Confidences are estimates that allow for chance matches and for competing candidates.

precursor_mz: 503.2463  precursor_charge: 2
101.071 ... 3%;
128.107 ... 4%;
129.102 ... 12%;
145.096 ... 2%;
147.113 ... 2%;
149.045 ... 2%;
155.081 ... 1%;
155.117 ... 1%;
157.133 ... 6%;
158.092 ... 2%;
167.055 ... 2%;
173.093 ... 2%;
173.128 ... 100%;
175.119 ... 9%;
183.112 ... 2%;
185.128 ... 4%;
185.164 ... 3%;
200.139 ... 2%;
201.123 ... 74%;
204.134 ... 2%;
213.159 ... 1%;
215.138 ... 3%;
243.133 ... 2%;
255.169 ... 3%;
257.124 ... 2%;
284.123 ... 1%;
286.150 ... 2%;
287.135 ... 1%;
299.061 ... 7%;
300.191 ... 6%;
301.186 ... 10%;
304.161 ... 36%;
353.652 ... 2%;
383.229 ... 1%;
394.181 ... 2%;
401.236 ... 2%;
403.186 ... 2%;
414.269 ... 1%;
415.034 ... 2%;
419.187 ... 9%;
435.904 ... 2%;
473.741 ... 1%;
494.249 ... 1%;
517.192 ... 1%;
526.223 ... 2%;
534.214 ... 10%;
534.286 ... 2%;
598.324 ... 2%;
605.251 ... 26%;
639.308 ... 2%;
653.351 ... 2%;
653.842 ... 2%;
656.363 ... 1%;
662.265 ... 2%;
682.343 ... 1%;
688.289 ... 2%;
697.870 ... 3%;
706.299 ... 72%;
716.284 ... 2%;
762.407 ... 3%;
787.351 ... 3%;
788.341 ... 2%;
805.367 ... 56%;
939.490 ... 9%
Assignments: 145.096 internal TA-CO, 155.081 internal TA-H2O, 158.092 y1-NH3, 173.093 internal TA, 173.128 a2, 175.119 y1, 183.112 b2-H2O, 185.164 internal LV-CO, 201.123 b2, 213.159 internal LV, 286.150 y2-H2O, 287.135 y2-NH3, 300.191 b3, 304.161 y2, 353.652 y6(2+), 383.229 b4-H2O, 394.181 y7-H2O(2+), 401.236 b4, 403.186 y7(2+), 419.187 y3, 517.192 y4-NH3, 534.214 y4, 605.251 y5, 688.289 y6-H2O, 706.299 y6, 787.351 y7-H2O, 788.341 y7-NH3, 805.367 y7
Peptide: SLVTADDER
Posterior probability: 99%
Close rivals: none
PTMs: none
Precursor mass error: +0.6 ppm
Matched intensity: 80%
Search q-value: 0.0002
Protein match: Armadillo repeat-containing domain-containing protein (AXG93_154s2120, A0A176VLV8)
Location: 254-262
Taxon: Marchantia polymorpha

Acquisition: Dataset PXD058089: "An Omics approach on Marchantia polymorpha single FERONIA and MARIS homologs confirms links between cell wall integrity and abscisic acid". Organism(s): Marchantia polymorpha. Sample details: run type: fraction series; material: thallus with rhizoids; pooled conditions: Tak-1, Tak-2, Mpfer-1, Mpmri-1; extract: strong cation exchange fractionation; fraction: SCX fraction 5. Digestion enzyme: trypsin. The instrument in this experiment was Q Exactive Plus; ions were fragmented by HCD.